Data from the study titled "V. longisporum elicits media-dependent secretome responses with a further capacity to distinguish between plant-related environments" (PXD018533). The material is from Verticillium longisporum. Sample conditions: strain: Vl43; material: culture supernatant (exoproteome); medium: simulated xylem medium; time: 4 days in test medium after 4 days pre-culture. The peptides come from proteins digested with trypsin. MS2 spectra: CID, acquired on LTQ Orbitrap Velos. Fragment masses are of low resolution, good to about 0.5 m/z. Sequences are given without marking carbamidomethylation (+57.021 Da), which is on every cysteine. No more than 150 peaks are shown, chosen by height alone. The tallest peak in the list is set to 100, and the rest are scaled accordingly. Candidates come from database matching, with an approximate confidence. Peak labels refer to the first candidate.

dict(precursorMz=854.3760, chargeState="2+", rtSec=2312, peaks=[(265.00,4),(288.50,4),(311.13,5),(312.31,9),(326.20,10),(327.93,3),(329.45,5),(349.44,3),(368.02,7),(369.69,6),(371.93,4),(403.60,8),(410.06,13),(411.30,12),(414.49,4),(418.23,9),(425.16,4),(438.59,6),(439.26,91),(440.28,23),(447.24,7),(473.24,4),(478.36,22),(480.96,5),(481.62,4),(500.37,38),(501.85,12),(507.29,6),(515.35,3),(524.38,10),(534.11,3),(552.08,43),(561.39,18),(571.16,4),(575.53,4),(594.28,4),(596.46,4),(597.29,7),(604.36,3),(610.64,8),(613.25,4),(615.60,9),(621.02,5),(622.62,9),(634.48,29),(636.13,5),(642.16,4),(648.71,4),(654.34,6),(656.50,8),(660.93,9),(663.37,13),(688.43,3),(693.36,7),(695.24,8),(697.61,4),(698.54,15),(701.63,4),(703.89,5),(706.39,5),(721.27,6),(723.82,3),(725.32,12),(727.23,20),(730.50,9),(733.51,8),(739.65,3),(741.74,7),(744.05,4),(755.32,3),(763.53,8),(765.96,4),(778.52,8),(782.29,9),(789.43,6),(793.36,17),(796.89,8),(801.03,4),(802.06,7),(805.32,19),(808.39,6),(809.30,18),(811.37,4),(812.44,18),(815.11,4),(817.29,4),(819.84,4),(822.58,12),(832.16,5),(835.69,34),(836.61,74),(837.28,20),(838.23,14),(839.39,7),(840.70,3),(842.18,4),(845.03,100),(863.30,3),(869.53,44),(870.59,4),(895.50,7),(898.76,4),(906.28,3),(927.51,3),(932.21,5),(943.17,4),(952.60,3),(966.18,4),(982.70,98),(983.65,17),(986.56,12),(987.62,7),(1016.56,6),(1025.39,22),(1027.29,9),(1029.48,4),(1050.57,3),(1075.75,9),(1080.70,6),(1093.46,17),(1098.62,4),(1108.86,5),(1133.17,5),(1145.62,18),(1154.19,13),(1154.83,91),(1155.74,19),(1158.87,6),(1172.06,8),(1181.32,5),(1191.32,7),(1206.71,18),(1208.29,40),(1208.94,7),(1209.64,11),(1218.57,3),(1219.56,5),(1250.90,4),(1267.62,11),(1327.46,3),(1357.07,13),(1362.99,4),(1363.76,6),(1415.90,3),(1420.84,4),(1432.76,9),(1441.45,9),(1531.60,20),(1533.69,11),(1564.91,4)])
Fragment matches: y4 500.37 | y5 +D 615.60 | y6 +D 730.50 | y9 +AAN 986.56 | y11 +GY 1206.71 | b7 793.36 | b10 +AND 1093.46 | b11 +D 1208.29 | b14 +PDI 1533.69 | p-H2O++ 845.03 | y9 iso1 987.62
Plausible peptides:
1. (fo)-WMGVGYAANDDPDIR, 90%
Calculated monoisotopic mass: 1706.7359 Da
Precursor error: +0.9 ppm
Explained intensity: 16%
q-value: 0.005
Observed mass: 1706.737 Da